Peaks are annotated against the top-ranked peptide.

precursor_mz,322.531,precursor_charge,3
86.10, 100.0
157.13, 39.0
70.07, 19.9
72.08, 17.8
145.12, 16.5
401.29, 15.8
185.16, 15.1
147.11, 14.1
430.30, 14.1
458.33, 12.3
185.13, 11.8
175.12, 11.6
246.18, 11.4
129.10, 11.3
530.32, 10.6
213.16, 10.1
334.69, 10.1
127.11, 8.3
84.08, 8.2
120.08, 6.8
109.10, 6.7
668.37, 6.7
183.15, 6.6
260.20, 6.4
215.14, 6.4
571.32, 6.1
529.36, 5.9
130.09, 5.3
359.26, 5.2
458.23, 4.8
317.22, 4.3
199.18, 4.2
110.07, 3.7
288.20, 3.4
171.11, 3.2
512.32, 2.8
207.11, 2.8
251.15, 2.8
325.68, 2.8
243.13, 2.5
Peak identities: 86.10 is immonium L/I | 157.13 is a2 | 70.07 is immonium P | 147.11 is y1 | 185.13 is b2 | 129.10 is y1-H2O | 334.69 is y6^2+ | 84.08 is immonium K-NH3 | 668.37 is y6 | 571.32 is y5 | 130.09 is y1-NH3 | 458.23 is y4 | 110.07 is immonium H | 325.68 is y6-H2O^2+
Candidate sequences: {"ALLPLSHSK": 0.99}
Elemental formula: C44H76N12O12; Monoisotopic mass: 964.5706 Da; Intensity explained: 53%; Bonds covered: 5 of 8; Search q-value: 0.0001; Protein match: Protein DOP1 (DOP1, Q03921); Residues: 541-549; Protein's organism: Saccharomyces cerevisiae

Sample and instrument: The sample derives from Saccharomyces cerevisiae. Sample conditions: material: whole cell lysate, affinity pulldown eluate; medium: YPD; time: mid-exponential phase. Proteins were cut into peptides with trypsin. Analysis was carried out on Q Exactive.